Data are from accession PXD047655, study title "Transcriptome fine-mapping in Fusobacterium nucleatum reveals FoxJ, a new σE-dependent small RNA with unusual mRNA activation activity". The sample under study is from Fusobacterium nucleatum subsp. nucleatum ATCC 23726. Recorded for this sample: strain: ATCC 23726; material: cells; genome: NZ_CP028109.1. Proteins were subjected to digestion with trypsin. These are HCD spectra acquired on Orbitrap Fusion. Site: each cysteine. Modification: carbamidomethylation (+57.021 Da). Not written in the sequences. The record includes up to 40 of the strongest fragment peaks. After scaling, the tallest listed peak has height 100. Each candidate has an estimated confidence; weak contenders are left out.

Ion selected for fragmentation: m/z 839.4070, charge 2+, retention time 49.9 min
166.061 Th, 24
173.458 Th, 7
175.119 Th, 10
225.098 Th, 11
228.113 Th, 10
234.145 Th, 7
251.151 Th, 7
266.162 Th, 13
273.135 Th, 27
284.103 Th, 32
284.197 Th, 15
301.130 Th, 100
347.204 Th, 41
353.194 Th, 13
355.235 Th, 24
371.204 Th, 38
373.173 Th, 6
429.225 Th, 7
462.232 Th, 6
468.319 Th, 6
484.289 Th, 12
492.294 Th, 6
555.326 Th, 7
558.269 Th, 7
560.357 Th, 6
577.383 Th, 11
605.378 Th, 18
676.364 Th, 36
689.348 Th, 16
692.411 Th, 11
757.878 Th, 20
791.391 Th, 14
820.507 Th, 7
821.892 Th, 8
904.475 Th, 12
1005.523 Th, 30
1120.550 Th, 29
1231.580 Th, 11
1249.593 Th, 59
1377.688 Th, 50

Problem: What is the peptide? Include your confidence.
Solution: YHKEDTLDTIDATR, secure

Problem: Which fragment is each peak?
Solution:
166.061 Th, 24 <n/a>
173.458 Th, 7 <n/a>
175.119 Th, 10 <y1>
225.098 Th, 11 <n/a>
228.113 Th, 10 <n/a>
234.145 Th, 7 <n/a>
251.151 Th, 7 <n/a>
266.162 Th, 13 <internal-HK>
273.135 Th, 27 <a2>
284.103 Th, 32 <n/a>
284.197 Th, 15 <n/a>
301.130 Th, 100 <b2>
347.204 Th, 41 <y3>
353.194 Th, 13 <n/a>
355.235 Th, 24 <n/a>
371.204 Th, 38 <n/a>
373.173 Th, 6 <internal-KED>
429.225 Th, 7 <b3>
462.232 Th, 6 <y4>
468.319 Th, 6 <n/a>
484.289 Th, 12 <n/a>
492.294 Th, 6 <n/a>
555.326 Th, 7 <n/a>
558.269 Th, 7 <b4>
560.357 Th, 6 <n/a>
577.383 Th, 11 <n/a>
605.378 Th, 18 <n/a>
676.364 Th, 36 <y6>
689.348 Th, 16 <y12++>
692.411 Th, 11 <n/a>
757.878 Th, 20 <y13++>
791.391 Th, 14 <y7>
820.507 Th, 7 <n/a>
821.892 Th, 8 <n/a>
904.475 Th, 12 <y8>
1005.523 Th, 30 <y9>
1120.550 Th, 29 <y10>
1231.580 Th, 11 <y11-H2O>
1249.593 Th, 59 <y11>
1377.688 Th, 50 <y12>

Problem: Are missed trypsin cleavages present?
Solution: 1 altogether: after K3.